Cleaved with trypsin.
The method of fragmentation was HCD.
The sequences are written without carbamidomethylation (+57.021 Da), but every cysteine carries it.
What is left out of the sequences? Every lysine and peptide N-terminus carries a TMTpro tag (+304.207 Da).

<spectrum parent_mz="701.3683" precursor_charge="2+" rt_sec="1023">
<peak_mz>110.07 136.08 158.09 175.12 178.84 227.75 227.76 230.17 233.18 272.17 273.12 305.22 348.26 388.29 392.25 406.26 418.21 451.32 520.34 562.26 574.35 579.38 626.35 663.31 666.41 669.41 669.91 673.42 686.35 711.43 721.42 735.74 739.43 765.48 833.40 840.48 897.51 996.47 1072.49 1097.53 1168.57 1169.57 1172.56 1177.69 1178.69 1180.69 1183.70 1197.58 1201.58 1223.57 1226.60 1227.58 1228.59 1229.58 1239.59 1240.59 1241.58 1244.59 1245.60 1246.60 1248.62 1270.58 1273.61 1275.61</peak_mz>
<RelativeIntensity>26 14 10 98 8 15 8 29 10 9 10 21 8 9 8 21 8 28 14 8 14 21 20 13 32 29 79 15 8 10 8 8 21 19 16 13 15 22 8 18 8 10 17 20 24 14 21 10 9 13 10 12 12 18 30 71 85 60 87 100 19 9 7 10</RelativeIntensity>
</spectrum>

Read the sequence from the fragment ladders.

Precursor m/z 701.3683 at 2+ works out to 1400.722 Da neutral mass.

In the y series, reading runs from the C-terminus and begins at water plus a proton (19.018):
y1 175.12: +156.10 = R
y3 418.21: +243.09 = a gap that may be D + Q, or E + N, or G + W (this step gives no order)
y5 562.26: +144.05 = a gap that may be G + S (this step gives no order)
y6 663.31: +101.05 = T
y8 833.40: +170.09 = a gap that may be A + V, or G + L/I (this step gives no order)
y9 996.47: +163.07 = Y
Between the last y ion and the whole peptide (MH+): 405.26 = T with the terminal +304.21

b ions in order from the N-terminus, measured from a proton (1.007):
b1 406.26: +405.25 = T with the terminal +304.21
b3 626.35: +220.09 = a gap that may be G + Y (this step gives no order)
b4 739.43: +113.08 = L/I
b5 840.48: +101.05 = T
b6 897.51: +57.03 = G

b 626.35 plus y 833.40 differs from the neutral mass plus two protons by 57.01 = G
b 897.51 plus y 418.21 differs from the neutral mass plus two protons by 87.02 = S

Partial sequence: TYGLTGS[243.09 Da]R. L stands for leucine or isoleucine, which have the same mass.

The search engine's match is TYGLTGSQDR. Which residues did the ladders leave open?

The gap of 243.09 is QD, calculated 243.086.
The whole peptide comes to 1400.722 Da, against 1400.722 measured.

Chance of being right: 0.99
Labelled peaks: 175.12 [y1] | 996.47 [y9] | 406.26 [b1] | 739.43 [b4] | 305.22 [tag ion] | 626.35 [b3] | 833.40 [y8] | 897.51 [b6] | 136.08 [imm Y] | 663.31 [y6] | 840.48 [b5] | 158.09 [y1-NH3] | 273.12 [y2-NH3] | 711.43 [a4] | 721.42 [b4-H2O] | 418.21 [y3] | 562.26 [y5]